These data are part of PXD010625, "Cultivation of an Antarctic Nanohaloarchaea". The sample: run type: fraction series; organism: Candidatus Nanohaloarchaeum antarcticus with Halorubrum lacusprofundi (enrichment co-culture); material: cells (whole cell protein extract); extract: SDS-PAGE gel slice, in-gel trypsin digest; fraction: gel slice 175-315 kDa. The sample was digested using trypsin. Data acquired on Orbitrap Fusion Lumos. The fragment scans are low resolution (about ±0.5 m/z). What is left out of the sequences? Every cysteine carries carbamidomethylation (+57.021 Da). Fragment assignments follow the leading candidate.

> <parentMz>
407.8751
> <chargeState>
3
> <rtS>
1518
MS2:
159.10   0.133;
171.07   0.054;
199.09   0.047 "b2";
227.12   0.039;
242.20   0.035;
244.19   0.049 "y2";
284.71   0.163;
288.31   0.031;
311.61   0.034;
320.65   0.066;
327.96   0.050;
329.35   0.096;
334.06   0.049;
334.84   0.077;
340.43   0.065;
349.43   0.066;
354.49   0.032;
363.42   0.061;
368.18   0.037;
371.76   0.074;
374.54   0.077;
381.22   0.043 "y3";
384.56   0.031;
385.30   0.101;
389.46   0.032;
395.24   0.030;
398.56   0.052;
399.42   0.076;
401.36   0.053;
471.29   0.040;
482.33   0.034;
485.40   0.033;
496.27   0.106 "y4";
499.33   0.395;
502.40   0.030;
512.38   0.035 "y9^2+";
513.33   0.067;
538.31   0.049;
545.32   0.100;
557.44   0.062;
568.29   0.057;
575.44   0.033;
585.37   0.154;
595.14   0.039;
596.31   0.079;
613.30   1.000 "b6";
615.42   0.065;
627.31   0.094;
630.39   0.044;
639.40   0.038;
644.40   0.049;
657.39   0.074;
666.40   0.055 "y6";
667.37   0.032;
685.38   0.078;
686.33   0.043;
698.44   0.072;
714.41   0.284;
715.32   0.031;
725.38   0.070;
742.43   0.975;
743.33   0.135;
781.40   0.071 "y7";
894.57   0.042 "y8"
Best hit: TPEIDGIDHPK (very strong)
PTMs: none
Calculated monoisotopic mass: 1220.6037 Da
Explained intensity: 23%
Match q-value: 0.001
Neutral mass: 1220.603 Da
Residues the ladder does not order: T1-P2, P10-K11